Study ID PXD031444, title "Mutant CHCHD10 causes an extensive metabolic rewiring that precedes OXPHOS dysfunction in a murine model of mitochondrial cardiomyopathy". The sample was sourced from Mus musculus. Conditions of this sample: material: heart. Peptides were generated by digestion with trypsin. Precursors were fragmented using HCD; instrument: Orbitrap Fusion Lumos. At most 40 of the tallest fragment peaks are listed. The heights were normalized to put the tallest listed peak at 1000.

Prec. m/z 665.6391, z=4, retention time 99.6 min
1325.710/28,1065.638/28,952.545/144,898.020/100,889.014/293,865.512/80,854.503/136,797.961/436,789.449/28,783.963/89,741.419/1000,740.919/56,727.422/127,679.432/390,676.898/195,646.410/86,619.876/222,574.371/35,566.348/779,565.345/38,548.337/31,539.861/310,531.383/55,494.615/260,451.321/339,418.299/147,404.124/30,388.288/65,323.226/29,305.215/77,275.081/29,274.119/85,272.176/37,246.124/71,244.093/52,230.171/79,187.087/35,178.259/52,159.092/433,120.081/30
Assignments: y1 at 451.321, y2 at 566.348, y3 at 679.432, y4 at 865.512, y5 at 952.545, y6 at 1065.638, b1 at 418.299, b2 at 531.383, b3 at 646.410, b4(2+) at 539.861, b5(2+) at 619.876, b6(2+) at 676.898, b7(2+) at 741.419, b8(2+) at 797.961, b9(2+) at 854.503, b10(2+) at 898.020, y2-H2O at 548.337, b8-NH3(2+) at 789.449, b10-H2O(2+) at 889.014, internal NE at 244.093, internal SW-CO at 246.124, internal SW at 274.119, internal C(+57.02)N at 275.081, internal C(+57.02)NE at 404.124, imm. W at 159.092, tag ion at 305.215
Proposed peptides:
* (+304.21)-ILDK(+304.21)C(+57.02)NEIISWLDK(+304.21) [99%]
Bond coverage: 13 of 13 | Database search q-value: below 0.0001 | Protein: Heat shock cognate 71 kDa protein (Hspa8, P63017) | Location: 570-583 | Neutral mass: 2658.527 Da